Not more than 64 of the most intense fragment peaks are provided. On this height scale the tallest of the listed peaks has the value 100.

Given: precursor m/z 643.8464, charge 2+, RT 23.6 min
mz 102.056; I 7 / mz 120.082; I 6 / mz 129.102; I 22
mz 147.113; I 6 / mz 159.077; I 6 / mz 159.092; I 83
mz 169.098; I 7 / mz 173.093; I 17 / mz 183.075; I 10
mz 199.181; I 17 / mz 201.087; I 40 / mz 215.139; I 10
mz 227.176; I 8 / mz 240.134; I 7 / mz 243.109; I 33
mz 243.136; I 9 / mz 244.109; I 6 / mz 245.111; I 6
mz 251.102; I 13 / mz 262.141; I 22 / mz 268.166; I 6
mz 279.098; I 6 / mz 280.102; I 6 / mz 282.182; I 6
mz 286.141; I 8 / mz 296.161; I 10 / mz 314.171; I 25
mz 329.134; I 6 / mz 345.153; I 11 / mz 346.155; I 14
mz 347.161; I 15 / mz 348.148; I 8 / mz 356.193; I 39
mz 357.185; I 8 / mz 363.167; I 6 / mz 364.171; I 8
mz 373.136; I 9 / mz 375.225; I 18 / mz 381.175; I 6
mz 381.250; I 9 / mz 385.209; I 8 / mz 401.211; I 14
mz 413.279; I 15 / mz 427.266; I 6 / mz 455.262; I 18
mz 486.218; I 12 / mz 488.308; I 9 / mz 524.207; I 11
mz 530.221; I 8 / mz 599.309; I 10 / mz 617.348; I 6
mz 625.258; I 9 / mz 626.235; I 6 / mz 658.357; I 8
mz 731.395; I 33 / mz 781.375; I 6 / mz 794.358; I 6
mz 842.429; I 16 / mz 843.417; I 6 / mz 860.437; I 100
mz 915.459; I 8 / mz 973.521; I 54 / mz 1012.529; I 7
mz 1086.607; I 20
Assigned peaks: 147.113 y1 | 262.141 y2 | 375.225 y3 | 488.308 y4 | 617.348 y5 | 731.395 y6 | 860.437 y7 | 973.521 y8 | 1086.607 y9 | 201.087 b2 | 314.171 b3 | 129.102 y1-H2O | 245.111 y2-NH3 | 842.429 y7-H2O | 843.417 y7-NH3 | 183.075 b2-H2O | 296.161 b3-H2O | 781.375 b7-H2O | 102.056 a1 | 173.093 a2 | 199.181 internal-LI-CO | 215.139 internal-IE-CO | 227.176 internal-LI | 243.136 internal-IE | 373.136 internal-ENE | 486.218 internal-IENE
Best hit: EALIENEIIDK
Conf.: confident
Modified residues: none; Monoisotopic mass: 1285.6765 Da; Matched intensity: 52%; Bonds covered: 9 of 10; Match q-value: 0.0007; Neutral mass: 1285.678 Da; Specificity: one end was not made by the enzyme; Order not shown by the fragments: E1-A2

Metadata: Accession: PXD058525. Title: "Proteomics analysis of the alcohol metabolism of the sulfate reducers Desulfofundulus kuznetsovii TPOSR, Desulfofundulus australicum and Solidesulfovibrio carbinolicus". Experimental condition: organism: Desulfofundulus kuznetsovii; strain: TPOSR; material: cells; genotype: wild type; treatment: electron donor: butanol; dose: 5 mM; medium: sulfate basal medium with cobalt and vitamin B12; time: mid-exponential phase; setting: 55 °C. Proteins were digested with trypsin. Instrument used: Orbitrap Exploris 480. Fragmentation used: HCD.